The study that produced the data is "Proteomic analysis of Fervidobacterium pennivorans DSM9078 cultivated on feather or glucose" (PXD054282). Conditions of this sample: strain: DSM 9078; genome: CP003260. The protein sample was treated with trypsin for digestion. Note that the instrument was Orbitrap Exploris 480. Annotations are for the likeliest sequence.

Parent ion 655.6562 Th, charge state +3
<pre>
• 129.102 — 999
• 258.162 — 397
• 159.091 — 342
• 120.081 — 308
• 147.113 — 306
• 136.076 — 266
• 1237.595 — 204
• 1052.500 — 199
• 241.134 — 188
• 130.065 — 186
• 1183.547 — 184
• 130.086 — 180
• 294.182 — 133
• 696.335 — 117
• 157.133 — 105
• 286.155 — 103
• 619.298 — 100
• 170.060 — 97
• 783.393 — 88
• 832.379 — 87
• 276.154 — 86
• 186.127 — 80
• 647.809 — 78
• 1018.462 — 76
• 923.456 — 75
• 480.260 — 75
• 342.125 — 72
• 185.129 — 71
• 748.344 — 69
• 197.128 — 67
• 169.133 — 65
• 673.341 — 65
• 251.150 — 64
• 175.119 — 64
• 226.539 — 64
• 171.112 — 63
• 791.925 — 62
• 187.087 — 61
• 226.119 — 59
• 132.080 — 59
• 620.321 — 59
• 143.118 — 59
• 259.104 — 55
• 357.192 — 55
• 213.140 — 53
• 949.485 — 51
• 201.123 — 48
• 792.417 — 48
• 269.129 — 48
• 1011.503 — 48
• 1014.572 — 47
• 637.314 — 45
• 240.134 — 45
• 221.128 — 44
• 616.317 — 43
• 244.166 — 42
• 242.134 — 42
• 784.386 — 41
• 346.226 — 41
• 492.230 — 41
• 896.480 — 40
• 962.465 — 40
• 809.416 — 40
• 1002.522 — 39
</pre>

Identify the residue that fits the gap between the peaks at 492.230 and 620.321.
Here the gap is 128.091, a match for lysine (K) with its residue mass of 128.095.

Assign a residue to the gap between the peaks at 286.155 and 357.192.
For a gap of 71.037, the match is alanine (A), with residue mass 71.037.

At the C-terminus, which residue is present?
Lysine [K].

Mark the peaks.
129.102 y1-H2O, 258.162 a2, 159.091 imm(W), 147.113 y1, 136.076 imm(Y), 1237.595 y10, 130.086 y1-NH3, 286.155 b2, 619.298 y10++, 783.393 y6, 276.154 y2, 748.344 y13++, 187.087 y3-H2O++, 620.321 y5, 259.104 int(SGN), 357.192 b3, 1011.503 y8, 492.230 y4, 896.480 y7

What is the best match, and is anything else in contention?
1. WVALSGNPEDIYKTDQ[Deamidated]K	near certain, 99%

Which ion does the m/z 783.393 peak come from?
m/z 783.393 = y6; the last 6 residues (YKTDQK), charge 1+.